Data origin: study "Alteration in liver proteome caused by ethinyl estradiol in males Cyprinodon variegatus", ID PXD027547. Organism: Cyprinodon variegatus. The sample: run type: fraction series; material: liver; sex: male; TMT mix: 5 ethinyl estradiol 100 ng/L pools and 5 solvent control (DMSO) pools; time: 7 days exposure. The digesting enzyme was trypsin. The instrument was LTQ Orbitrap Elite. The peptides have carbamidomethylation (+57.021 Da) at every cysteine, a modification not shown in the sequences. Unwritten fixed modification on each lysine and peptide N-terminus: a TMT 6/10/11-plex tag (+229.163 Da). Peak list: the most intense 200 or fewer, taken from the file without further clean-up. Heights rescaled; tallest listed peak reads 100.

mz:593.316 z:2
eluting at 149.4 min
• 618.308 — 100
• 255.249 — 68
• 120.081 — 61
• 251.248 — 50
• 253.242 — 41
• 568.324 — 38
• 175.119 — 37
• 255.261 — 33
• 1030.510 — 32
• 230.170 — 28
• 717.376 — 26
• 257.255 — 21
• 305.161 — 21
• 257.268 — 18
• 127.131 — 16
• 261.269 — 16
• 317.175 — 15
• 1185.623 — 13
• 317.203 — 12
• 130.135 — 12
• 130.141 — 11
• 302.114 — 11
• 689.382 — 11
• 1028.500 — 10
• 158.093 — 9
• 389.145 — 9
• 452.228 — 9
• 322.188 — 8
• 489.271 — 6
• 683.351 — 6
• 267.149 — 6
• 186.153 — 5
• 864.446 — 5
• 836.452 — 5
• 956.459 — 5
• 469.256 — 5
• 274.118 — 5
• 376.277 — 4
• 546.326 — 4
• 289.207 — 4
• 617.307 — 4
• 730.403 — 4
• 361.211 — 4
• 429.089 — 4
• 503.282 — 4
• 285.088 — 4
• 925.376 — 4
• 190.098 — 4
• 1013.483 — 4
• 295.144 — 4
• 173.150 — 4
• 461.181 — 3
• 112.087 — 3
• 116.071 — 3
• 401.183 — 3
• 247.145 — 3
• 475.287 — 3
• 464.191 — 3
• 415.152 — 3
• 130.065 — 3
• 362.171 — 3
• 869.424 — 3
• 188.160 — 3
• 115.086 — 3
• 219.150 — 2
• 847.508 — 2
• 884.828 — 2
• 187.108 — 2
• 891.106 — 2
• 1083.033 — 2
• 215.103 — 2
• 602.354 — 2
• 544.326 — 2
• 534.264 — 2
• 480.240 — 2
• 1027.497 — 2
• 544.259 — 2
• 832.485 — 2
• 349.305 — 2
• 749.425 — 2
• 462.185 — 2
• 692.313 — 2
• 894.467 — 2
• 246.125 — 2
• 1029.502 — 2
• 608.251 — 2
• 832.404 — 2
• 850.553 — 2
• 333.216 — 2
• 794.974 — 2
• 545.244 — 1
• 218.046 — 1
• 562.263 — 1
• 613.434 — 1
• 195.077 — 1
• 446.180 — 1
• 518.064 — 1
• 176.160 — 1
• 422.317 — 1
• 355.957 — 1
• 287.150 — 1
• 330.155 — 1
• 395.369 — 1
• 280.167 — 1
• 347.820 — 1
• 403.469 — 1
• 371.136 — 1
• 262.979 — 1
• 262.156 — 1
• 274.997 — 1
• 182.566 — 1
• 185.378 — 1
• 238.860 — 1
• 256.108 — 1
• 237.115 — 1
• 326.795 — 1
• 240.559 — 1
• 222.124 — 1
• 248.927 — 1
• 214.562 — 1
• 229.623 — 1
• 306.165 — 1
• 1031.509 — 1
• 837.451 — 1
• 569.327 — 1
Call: SWDVFFR
Confidence: confident
Could also be: n/a
Molecular formula: C55[13C]4H81N12[15N]O13; Bonds covered: 6 of 6; Neutral mass: 1184.617 Da
Assigned peaks:
175.119  y1
322.188  y2
469.256  y3
568.324  y4
683.351  y5
869.424  y6
317.203  b1
503.282  b2
618.308  b3
717.376  b4
864.446  b5
158.093  y1-NH3
305.161  y2-NH3
452.228  y3-NH3
289.207  a1
475.287  a2
689.382  a4
836.452  a5
1185.623  p
362.171  internal DVF
401.183  internal WDV
112.087  immonium R-NH3
120.081  immonium F
230.170  whole tag
127.131  tag reporter
130.135  tag reporter
130.141  tag reporter
306.165  y2-NH3 isotope
569.327  y4 isotope
837.451  a5 isotope